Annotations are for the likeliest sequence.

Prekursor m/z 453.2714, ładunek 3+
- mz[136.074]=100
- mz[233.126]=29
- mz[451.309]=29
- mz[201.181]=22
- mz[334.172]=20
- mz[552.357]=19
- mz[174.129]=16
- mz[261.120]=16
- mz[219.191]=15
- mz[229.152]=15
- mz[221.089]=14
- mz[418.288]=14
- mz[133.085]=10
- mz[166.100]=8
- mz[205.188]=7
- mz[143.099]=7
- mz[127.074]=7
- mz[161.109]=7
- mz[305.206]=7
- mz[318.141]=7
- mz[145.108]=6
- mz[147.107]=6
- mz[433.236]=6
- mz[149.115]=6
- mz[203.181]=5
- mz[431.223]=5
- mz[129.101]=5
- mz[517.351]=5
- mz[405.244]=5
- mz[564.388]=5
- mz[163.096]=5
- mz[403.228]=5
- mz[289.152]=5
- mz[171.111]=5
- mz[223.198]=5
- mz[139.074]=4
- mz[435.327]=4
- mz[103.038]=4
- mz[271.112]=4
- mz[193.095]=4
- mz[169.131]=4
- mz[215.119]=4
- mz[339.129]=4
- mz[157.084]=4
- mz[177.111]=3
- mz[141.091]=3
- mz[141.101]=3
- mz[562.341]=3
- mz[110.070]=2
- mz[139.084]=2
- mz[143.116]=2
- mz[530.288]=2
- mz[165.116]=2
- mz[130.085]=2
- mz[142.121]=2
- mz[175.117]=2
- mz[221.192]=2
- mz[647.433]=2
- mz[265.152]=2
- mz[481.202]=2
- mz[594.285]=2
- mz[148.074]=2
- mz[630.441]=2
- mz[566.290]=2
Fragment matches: 451.309 y1 +K[+304.2054] | 552.357 y2 +T | 221.089 b2 +YG | 334.172 b3 +L | 433.236 b4 +V | 530.288 b5 +P | 647.433 y3-18 | 193.095 a2 | 405.244 a4 | 136.074 Imm-Y | 305.206 cleaved tag
Peptide: YGLVPYLTK[+304.2054], 98%
Mods: an iTRAQ 8-plex tag on K9
Elemental formula: C59[13C]7H104N13[15N]O16
Calculated mass: 1356.7960 Da
Error: -2.7 ppm
Matched intensity: 39%
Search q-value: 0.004
Species: Drosophila melanogaster
Neutral mass: 1356.792 Da
Residues whose order the peaks leave open: Y1-G2, Y6-L7

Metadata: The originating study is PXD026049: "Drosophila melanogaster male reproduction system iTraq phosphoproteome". Source species: Drosophila melanogaster. The study asks how Wolbachia (wMel) infection changes the phosphoproteome of the male reproductive system of Drosophila melanogaster, in relation to spermatogenesis. Male reproductive systems from Wolbachia-infected flies and uninfected (Wolbachia-free) flies were compared in three biological replicates each using iTRAQ labelling and phosphopeptide enrichment. Protease used: trypsin. These are HCD spectra acquired on Q Exactive HF.